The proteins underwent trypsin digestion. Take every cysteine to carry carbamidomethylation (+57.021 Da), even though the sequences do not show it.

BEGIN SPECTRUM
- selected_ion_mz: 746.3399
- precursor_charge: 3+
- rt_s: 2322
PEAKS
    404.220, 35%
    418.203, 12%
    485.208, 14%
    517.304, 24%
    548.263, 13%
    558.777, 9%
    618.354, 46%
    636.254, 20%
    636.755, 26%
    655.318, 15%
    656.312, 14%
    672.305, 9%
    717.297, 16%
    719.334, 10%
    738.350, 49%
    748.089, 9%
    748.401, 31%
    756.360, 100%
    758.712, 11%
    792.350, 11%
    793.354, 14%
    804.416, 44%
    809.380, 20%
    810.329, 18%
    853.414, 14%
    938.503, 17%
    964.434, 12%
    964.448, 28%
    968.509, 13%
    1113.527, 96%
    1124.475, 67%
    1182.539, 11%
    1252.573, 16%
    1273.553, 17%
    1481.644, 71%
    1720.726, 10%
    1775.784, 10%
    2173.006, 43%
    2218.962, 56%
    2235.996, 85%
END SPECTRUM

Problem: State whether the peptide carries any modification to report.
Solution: Yes, list oxidation on M10.

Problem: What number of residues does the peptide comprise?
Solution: Residues: 19.

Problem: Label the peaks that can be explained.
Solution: y3 404.220, y4 517.304, y5 618.354, y7 804.416, y8 964.448, y9 1124.475, y10^2 636.254, y12 1481.644, b4 485.208, b6 655.318, b7 756.360, b8 853.414, b10 1113.527, b11 1273.553, b12^2 717.297, b14^2 810.329, b15 1720.726, b7-H2O 738.350, b8-H2O^2 418.203, b10-H2O^2 548.263, y10^2 iso1 636.755

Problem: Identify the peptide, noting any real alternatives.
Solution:
  AFEHGITPIM(+15.99)CCGETLTQR | 99%